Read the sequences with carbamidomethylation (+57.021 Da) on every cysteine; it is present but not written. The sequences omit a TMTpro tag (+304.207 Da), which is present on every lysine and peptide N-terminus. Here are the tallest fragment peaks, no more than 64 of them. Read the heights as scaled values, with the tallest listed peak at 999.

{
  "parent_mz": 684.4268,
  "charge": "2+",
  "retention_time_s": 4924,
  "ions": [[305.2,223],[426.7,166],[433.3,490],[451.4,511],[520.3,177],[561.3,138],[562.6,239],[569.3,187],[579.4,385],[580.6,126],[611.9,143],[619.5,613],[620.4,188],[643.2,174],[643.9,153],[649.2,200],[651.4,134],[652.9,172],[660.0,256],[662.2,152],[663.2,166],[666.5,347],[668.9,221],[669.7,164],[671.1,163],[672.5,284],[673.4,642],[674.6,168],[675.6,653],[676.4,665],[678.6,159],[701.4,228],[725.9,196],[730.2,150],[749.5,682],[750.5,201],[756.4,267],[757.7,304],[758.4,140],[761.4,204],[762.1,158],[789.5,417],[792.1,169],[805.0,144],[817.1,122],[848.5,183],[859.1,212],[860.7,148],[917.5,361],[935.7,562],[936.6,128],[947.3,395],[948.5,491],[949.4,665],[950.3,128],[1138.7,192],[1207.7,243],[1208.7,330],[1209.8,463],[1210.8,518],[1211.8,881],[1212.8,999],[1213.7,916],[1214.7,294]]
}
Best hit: QSVGIQK
Posterior probability: 99%
Runners-up: nothing close
Modified residues: only the fixed ones; Calculated monoisotopic mass: 1366.8429 Da; Cleavages seen: 6 of 6; Protein: TBC1 domain family member 31 (TBC1D31, Q96DN5); Location: 167-173; Stretches of unproven order: none
Fragment ions: [(749.5, "y4"), (676.4, "b4"), (675.6, "precursor-18(2+)"), (619.5, "b3"), (935.7, "y6"), (451.4, "y1"), (433.3, "b1"), (789.5, "b5"), (579.4, "y2"), (917.5, "b6"), (750.5, "y4 13C"), (620.4, "b3 13C"), (848.5, "y5"), (520.3, "b2"), (561.3, "y2-18"), (936.6, "y6 13C"), (580.6, "y2 13C")]

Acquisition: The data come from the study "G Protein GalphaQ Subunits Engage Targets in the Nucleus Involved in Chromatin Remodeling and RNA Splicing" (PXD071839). Species: Homo sapiens. Conditions of this sample: strain: HEK293A; material: cells; extract: streptavidin pulldown of biotinylated proteins; multiplexed conditions: Galphaq(Q209L)-TurboID, Galphaq(wild type)-TurboID, TurboID-CaaX control. Proteolytic enzyme: trypsin. Instrument: Orbitrap Fusion, CID. Fragment m/z values are accurate only to about 0.5.